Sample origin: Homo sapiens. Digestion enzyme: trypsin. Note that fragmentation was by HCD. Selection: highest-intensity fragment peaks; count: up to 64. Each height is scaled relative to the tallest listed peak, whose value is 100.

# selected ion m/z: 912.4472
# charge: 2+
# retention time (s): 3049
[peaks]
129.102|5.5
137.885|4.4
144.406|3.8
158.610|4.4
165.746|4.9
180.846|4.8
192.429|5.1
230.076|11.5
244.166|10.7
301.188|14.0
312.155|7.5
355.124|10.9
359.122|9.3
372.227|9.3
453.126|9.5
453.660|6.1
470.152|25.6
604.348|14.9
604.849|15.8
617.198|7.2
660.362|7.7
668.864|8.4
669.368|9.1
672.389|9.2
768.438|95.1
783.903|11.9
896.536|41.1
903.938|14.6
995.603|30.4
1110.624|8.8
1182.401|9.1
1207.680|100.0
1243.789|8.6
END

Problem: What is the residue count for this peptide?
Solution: Peptide length = 16 residues.

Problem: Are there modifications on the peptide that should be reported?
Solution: None.

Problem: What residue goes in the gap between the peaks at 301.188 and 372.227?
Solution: The gap amounts to 71.039; the matching residue is alanine (A) at residue mass 71.037.

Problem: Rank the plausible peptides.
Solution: EENDEPDVKPWLAGPK - high, 99%

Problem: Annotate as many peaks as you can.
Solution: 129.102 -> y1-H2O; 230.076 -> internal ND; 244.166 -> y2; 301.188 -> y3; 312.155 -> internal PDV; 355.124 -> b3-H2O; 359.122 -> internal END; 372.227 -> y4; 470.152 -> b4-H2O; 604.348 -> y11++; 604.849 -> y11++ isotope; 617.198 -> b5; 660.362 -> y12-NH3++; 668.864 -> y12++; 669.368 -> y12++ isotope; 768.438 -> y7; 896.536 -> y8; 903.938 -> prec-NH3++; 995.603 -> y9; 1110.624 -> y10; 1207.680 -> y11

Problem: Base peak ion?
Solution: It is y11 at m/z 1207.680: the last 11 residues (PDVKPWLAGPK), charge 1+.

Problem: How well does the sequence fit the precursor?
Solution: m/z (calc) = 912.4441; error = +3.3 ppm.